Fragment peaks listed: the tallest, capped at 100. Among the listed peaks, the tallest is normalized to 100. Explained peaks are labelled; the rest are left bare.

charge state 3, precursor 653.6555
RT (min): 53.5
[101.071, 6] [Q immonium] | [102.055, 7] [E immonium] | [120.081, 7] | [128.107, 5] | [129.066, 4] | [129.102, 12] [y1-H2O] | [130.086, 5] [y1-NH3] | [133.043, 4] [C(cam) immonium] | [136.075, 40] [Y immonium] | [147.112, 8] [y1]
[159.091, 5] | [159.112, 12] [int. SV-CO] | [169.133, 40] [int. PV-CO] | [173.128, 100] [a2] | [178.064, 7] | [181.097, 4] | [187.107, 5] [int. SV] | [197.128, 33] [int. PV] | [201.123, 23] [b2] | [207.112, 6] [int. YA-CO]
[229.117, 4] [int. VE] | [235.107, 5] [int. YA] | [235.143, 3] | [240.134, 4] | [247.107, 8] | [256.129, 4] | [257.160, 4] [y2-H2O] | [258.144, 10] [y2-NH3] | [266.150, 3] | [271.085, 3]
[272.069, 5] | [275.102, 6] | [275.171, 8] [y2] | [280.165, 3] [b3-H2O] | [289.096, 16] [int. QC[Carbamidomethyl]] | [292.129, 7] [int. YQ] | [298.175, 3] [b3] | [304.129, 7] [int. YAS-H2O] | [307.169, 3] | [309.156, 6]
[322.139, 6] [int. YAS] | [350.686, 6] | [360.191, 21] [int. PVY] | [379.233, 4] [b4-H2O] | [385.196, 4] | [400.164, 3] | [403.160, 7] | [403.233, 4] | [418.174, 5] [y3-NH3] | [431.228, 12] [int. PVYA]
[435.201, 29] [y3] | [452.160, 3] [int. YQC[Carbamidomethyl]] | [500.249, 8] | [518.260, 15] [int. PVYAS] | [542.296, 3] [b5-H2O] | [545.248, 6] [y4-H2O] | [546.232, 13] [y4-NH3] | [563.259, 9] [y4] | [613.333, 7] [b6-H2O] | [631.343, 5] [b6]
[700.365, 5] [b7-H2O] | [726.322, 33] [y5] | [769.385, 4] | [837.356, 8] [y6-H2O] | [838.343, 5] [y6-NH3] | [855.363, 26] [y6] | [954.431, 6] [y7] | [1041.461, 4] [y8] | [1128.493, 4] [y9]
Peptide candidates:
#1 SLPVYASLSSVEYQC[Carbamidomethyl]QK [0.99]
PTMs: carbamidomethylation on C15
Formula: C86H135N21O29S
Theoretical neutral mass: 1957.9455 Da
Mass error: -0.4 ppm
Bonds covered: 12 of 16
Specificity: one end was not made by the enzyme
Order taken from the database: S1-L2, V4-A6, S7-L8

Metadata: Sample source (organism): Mus musculus. Experimental condition: strain: CD1; material: plasma; extract: heparin-bound fraction; health: normal pancreas. Digestion was done with trypsin. Analysis was carried out on Q Exactive.